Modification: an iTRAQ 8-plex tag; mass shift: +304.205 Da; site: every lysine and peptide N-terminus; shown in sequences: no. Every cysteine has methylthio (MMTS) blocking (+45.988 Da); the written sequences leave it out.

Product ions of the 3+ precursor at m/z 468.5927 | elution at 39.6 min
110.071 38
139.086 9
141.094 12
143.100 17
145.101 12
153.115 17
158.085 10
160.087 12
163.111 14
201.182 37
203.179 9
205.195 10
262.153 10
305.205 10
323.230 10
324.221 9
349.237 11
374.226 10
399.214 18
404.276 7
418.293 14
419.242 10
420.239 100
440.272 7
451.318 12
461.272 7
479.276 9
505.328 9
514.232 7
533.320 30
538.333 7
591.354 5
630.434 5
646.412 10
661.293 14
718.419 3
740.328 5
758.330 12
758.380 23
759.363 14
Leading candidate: DILPFDHSR
Certainty: almost certain
Elemental formula: C56[13C]7H98N17[15N]O18
Monoisotopic mass: 1402.7512 Da
Error: +3.6 ppm
Bonds covered: 7 of 8
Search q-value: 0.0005
Protein: Tyrosine-protein phosphatase non-receptor type 12 (PTPN12, Q05209)
Location: 66-74
Protein's organism: Homo sapiens
Neutral mass: 1402.756 Da
Residues whose order the peaks leave open: S8-R9
Identified fragments: imm H at 110.071; y2 at 262.153; y3 at 399.214; b1 at 420.239; a2 at 505.328; y4 at 514.232; b2 at 533.320; b3 at 646.412; y5 at 661.293

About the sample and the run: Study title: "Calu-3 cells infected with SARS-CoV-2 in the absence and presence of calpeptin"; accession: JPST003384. Species: Homo sapiens. Sample details: strain: Calu-3; material: cells. The proteins were cleaved with trypsin. The experiment used TripleTOF 5600 as its mass spectrometer.